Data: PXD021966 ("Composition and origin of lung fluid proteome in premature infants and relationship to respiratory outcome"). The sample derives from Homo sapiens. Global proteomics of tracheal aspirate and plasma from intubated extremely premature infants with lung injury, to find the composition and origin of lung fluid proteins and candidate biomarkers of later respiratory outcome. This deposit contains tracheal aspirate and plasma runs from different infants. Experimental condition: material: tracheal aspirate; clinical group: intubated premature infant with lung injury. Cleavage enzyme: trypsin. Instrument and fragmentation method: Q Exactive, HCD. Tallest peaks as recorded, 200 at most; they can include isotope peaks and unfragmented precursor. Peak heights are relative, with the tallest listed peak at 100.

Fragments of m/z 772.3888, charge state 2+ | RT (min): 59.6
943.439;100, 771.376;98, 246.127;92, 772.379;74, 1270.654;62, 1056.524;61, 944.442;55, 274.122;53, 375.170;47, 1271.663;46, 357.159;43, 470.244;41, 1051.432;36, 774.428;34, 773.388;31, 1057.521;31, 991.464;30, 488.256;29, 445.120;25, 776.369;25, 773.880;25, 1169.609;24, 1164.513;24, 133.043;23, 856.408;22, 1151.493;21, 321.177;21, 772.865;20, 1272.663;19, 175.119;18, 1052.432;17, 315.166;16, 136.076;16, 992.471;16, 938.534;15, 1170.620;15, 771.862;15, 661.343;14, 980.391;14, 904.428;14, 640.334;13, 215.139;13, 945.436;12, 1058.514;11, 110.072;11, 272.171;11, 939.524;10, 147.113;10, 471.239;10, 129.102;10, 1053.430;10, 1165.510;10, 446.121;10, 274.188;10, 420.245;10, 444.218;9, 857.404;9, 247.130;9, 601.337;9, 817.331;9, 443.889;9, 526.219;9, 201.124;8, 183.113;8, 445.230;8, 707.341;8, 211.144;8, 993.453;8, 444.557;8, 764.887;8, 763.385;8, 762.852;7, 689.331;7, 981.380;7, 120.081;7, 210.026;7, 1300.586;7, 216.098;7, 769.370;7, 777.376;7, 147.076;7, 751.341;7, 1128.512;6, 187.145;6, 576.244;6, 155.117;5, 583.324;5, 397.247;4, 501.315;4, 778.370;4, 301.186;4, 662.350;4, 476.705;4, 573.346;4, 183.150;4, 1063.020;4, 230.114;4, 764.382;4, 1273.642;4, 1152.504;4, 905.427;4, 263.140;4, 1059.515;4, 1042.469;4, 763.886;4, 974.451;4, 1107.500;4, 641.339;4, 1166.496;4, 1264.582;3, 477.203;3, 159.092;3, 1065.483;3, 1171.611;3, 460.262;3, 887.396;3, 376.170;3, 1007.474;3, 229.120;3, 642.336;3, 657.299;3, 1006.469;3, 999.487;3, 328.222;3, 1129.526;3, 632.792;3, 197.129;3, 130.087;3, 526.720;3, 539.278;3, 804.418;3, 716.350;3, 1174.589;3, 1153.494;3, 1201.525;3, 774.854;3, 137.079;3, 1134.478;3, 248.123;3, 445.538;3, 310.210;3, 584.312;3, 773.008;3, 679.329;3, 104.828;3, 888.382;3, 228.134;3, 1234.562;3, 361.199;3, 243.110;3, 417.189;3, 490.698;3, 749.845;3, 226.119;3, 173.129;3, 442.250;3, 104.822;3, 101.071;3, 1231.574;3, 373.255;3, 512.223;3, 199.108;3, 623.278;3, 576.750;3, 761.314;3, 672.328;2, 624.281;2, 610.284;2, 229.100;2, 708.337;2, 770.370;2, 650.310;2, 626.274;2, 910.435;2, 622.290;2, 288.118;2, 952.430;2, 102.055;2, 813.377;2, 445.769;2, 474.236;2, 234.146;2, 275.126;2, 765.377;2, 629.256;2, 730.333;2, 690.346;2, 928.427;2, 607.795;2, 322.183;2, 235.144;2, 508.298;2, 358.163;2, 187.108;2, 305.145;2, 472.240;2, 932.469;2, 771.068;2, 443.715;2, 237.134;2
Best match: C(+57.02)ITLISSEGYVSSK
Chance of being right: 99%
Modified residues: carbamidomethylation on C1
Calculated mass: 1542.7600 Da
Intensity explained: 47%
Backbone bonds with an ion: 11 of 13
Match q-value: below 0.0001
Protein: Polymeric immunoglobulin receptor (PIGR, P01833)
Organism: Homo sapiens
Assignments:
y1: 147.113
y2: 234.146
y3: 321.177
y4: 420.245
y6: 640.334
y7: 769.370
y8: 856.408
y9: 943.439
y10: 1056.524
y11: 1169.609
y12: 1270.654
b2: 274.122
b3: 375.170
b4: 488.256
b5: 601.337
y1-H2O: 129.102
y1-NH3: 130.087
b3-H2O: 357.159
b4-H2O: 470.244
b5-H2O: 583.324
a1: 133.043
a2: 246.127
a4: 460.262
a5: 573.346
precursor-H2O²⁺: 763.385
IS-CO internal: 173.129
IS-H2O internal: 183.113
VS internal: 187.108
IT-CO internal: 187.145
IT-H2O internal: 197.129
IS internal: 201.124
IT internal: 215.139
YV-CO internal: 235.144
YV internal: 263.140
ITL-H2O internal: 310.210
ITL internal: 328.222
imm(E): 102.055
imm(Y): 136.076
imm(Y) M+1: 137.079
a2 M+1: 247.130
b2 M+1: 275.126
y3 M+1: 322.183
b3-H2O M+1: 358.163
b3 M+1: 376.170
y6 M+1: 641.339
precursor-H2O²⁺ M+1: 763.886
precursor-H2O²⁺ M+2: 764.382
y7 M+1: 770.370
y8 M+1: 857.404
y9 M+1: 944.442
y10 M+1: 1057.521
y11 M+1: 1170.620
y12 M+1: 1271.663
y12 M+2: 1272.663